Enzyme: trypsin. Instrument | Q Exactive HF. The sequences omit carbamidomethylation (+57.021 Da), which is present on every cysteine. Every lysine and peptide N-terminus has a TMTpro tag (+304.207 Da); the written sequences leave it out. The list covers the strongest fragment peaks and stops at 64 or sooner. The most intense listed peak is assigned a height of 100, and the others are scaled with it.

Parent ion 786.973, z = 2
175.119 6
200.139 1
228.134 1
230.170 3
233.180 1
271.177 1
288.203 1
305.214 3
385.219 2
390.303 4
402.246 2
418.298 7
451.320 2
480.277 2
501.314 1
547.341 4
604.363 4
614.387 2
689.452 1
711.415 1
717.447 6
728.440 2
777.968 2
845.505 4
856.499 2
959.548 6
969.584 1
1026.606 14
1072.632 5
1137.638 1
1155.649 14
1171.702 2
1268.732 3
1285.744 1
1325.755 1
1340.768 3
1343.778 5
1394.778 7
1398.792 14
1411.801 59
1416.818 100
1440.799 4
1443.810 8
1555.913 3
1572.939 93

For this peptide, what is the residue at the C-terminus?
That is arginine (R).

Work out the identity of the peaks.
175.119: y(1) +R; 288.203: y(2) +L; 402.246: y(3) +N; 501.314: y(4) +V; 728.440: y(6) +NL; 856.499: y(7) +Q; 969.584: y(8) +L; 1026.606: y(9) +G; 1155.649: y(10) +E; 418.298: b(1) +I; 547.341: b(2) +E; 604.363: b(3) +G; 717.447: b(4) +L; 845.505: b(5) +Q; 959.548: b(6) +N; 1072.632: b(7) +L; 1171.702: b(8) +V; 1285.744: b(9) +N; 271.177: y(2)-NH3; 385.219: y(3)-NH3; 711.415: y(6)-NH3; 1137.638: y(10)-H2O; 390.303: a(1); 689.452: a(4); 777.968: parent-H2O^2+; 1572.939: parent; 305.214: whole tag

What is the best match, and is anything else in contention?
1) IEGLQNLVNLR, very high

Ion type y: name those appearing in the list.
y1, y2, y3, y4, y6, y7, y8, y9 and y10.